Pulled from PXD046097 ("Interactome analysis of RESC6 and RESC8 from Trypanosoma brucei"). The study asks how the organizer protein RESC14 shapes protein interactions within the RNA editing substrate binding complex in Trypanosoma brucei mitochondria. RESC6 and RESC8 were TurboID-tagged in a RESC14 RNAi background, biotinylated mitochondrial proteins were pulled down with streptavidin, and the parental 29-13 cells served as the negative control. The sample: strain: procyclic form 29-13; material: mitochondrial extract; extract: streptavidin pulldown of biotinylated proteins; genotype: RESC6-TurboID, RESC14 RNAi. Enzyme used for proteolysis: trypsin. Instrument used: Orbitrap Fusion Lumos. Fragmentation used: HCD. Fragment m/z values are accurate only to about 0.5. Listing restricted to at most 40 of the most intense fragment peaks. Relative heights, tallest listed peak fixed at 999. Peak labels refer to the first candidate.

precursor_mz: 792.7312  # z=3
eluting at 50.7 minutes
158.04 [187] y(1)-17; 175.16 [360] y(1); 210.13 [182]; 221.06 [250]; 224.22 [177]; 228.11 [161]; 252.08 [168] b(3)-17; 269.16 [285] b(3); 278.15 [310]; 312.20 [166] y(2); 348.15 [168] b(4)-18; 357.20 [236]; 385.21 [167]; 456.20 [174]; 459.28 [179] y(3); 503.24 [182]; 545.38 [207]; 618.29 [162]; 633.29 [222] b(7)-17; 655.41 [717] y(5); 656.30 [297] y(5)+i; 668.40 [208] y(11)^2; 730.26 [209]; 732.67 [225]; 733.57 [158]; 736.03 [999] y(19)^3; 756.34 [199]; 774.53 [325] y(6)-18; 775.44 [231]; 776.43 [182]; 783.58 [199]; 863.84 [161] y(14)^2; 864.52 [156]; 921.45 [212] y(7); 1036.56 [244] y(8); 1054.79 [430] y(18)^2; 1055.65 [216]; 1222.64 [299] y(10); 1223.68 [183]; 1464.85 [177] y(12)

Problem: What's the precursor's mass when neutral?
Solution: The expression (m/z − 1.00728) × 3 evaluates to 2375.172 Da.

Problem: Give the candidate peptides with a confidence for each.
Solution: NGPPGNLYVEISVDEHPVFHR (prob. 99%)

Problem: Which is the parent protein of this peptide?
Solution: Chaperone protein DNAJ, putative (Tb09.211.0330, Q38EC6), residues 201 to 221.

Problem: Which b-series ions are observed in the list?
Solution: b3.

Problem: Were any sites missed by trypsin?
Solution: Count: 0.